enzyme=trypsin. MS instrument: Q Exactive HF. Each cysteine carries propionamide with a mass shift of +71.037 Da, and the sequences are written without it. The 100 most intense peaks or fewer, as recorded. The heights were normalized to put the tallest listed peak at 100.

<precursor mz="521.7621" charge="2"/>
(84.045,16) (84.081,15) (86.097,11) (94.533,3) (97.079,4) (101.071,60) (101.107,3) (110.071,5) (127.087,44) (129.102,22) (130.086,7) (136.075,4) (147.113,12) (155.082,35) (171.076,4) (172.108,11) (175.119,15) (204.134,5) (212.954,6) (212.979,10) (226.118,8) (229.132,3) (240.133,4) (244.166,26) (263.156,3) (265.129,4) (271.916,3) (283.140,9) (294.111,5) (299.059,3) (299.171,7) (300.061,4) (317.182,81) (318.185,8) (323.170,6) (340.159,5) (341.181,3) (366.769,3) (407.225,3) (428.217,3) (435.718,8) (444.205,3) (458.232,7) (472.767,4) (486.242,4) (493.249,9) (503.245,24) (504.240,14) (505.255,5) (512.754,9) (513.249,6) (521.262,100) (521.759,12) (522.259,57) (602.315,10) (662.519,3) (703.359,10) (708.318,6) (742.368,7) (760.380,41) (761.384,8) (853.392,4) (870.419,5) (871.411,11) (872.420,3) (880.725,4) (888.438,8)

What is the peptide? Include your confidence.
GPQGTVGEP(ox)GK
How sure: 90%

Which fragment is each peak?
* 84.05 = Imm-E-H2O
* 84.08 = Imm-K-NH3
* 101.07 = Imm-Q
* 101.11 = Imm-K
* 127.09 = a2
* 129.10 = y1-H2O
* 130.09 = y1-NH3
* 147.11 = y1
* 155.08 = b2
* 171.08 = int. P(ox)G
* 204.13 = y2
* 226.12 = int. PQ
* 265.13 = b3-H2O
* 283.14 = b3
* 299.17 = y3-H2O
* 317.18 = y3
* 318.19 = y3 isotope
* 340.16 = b4
* 428.22 = y4-H2O
* 435.72 = y9-H2O 2+
* 493.25 = y10 2+
* 503.25 = y5
* 512.75 = precursor-H2O 2+
* 513.25 = precursor-NH3 2+
* 521.76 = precursor 2+
* 602.32 = y6
* 703.36 = y7
* 742.37 = y8-H2O
* 760.38 = y8
* 761.38 = y8 isotope
* 870.42 = y9-H2O
* 871.41 = y9-NH3
* 872.42 = y9-NH3 isotope
* 888.44 = y9

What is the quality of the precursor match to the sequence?
The m/z should be 521.7618 in theory, so the error is +0.5 ppm.

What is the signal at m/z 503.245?
The ion y5 accounts for m/z 503.245: the last 5 residues (GEPGK), charge 1+.

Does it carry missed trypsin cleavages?
No, none.